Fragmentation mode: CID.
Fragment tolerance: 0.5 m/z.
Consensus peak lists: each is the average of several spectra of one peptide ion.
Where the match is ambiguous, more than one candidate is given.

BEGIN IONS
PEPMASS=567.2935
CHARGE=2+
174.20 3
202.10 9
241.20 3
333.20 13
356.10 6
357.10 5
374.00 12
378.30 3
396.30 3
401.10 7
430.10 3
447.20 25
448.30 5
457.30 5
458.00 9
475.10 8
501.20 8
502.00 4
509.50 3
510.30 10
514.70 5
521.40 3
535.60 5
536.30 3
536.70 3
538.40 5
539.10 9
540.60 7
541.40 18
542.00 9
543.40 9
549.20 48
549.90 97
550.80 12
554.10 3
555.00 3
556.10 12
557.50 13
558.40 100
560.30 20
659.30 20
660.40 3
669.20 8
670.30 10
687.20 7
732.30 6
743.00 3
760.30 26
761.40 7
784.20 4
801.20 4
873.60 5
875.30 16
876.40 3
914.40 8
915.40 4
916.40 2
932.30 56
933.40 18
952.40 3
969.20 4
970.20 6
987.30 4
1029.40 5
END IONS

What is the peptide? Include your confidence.
- NSGDTVLNSVK	firm, 99%

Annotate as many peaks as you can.
ion	m/z
b_2	202.10
y_3	333.20
b_4-H2O	356.10
b_4	374.00
y_4-NH3	430.10
y_4	447.20
y_4 M+1	448.30
b_5-NH3 or y_9-H2O(2+)	458.00
b_5	475.10
y_10(2+)	510.30
b_6-H2O	556.10
precursor-H2O(2+)	558.40
y_5	560.30
y_6	659.30
y_6 M+1	660.40
b_7-H2O	669.20
b_7-NH3	670.30
b_7	687.20
y_7	760.30
y_7 M+1	761.40
b_8-NH3	784.20
b_8	801.20
y_8	875.30
y_8 M+1	876.40
y_9-H2O	914.40
y_9	932.30
y_9 M+1	933.40
b_10	987.30

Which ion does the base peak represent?
The peak at m/z 558.40 comes from precursor-H2O(2+), that is, the whole peptide after loss of water.

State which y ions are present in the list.
y3, y4, y5, y6, y7, y8, y9 and y10.